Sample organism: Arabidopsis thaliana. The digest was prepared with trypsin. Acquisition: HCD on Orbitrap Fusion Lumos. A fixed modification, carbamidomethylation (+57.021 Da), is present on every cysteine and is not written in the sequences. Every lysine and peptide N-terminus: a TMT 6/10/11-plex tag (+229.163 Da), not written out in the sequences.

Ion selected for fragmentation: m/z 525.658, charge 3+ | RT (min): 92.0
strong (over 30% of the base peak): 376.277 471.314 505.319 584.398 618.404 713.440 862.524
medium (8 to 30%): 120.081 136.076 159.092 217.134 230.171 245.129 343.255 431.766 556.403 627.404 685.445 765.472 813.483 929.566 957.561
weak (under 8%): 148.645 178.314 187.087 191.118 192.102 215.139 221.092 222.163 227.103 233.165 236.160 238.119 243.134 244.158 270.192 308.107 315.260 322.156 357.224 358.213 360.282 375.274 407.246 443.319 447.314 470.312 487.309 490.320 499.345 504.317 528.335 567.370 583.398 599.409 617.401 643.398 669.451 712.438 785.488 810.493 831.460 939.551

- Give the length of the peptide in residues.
  9 amino acid residues.

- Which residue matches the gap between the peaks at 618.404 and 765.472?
  Peak-to-peak difference 147.068; matches phenylalanine (F), residue mass 147.068.

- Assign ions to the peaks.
  F immonium	120.081
int. IE-CO	215.139
int. PF-CO	217.134
int. EP	227.103
intact tag	230.171
int. IE	243.134
y2-H2O 2+	244.158
int. PF	245.129
a1	315.260
b1	343.255
int. PFL	358.213
y1	376.277
y5 2+	431.766
a2	443.319
b2	471.314
y2-H2O	487.309
y2	505.319
a3	556.403
b3-NH3	567.370
b3	584.398
y3	618.404
a4	685.445
b4	713.440
y4	765.472
b5	810.493
y5	862.524
a6	929.566
b6-H2O	939.551
b6	957.561

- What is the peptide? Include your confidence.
  IQIEPFLEK
Probability: 0.99

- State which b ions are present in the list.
  b1, b2, b3, b4, b5 and b6.

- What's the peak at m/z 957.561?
  m/z 957.561: b6, the first 6 residues (IQIEPF), charge 1+.

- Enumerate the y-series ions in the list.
  y1, y2, y3, y4 and y5.

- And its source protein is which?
  Uncharacterized protein At5g03900, chloroplastic (At5g03900, Q8GW20), residues 161 to 169 (not unique: other genes encoding it, 4).